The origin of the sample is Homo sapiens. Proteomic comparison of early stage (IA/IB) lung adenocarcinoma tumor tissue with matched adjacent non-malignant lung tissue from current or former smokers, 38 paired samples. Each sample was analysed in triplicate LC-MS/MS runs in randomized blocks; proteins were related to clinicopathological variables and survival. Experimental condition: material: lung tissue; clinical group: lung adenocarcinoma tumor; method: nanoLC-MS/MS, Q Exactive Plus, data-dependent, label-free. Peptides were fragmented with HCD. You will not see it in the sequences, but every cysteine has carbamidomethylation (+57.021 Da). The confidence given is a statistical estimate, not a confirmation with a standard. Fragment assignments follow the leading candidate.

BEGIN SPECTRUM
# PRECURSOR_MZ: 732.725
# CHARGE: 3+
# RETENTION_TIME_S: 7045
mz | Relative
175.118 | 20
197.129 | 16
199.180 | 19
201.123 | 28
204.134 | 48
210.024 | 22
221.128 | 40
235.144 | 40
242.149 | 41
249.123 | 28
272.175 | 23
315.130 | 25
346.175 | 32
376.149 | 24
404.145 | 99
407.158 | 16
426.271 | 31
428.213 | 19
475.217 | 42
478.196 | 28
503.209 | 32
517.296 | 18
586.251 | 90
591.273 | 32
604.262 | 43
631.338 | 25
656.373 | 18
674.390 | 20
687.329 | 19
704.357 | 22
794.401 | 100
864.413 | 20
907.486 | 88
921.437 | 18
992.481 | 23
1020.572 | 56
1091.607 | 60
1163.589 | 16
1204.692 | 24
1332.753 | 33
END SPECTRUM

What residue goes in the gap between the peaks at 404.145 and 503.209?
The gap comes to 99.064. The residue that fits is valine (V), residue mass 99.068.

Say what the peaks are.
{"y2": 204.13, "y5": 517.30, "y6": 631.34, "y7": 794.40, "y8": 907.49, "y9": 1020.57, "y10": 1091.61, "y11": 1204.69, "y13": 1332.75, "b3": 404.15, "b4": 503.21, "b5": 604.26, "b7": 864.41, "b8": 921.44, "b9": 992.48, "b5-H2O": 586.25, "a3": 376.15, "a4": 475.22, "internal VT": 201.12, "internal TF-CO": 221.13, "internal LGA": 242.15, "internal TF": 249.12, "internal NEA": 315.13, "internal YNE": 407.16, "internal NEAL": 428.21, "internal YNEA": 478.20}

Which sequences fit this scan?
[Gln->pyro-Glu]-QEYVTFLGALALIYNEALKG [99%]

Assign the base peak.
It is y7 at m/z 794.401: the last 7 residues (YNEALKG), charge 1+.

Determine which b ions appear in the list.
b3, b4, b5, b7, b8 and b9.

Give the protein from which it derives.
Protein S100-A6 (S100A6, P06703), residues 71 to 90.

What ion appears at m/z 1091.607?
The ion y10 gives the peak at m/z 1091.607; it corresponds to the last 10 residues (ALIYNEALKG), charge 1+.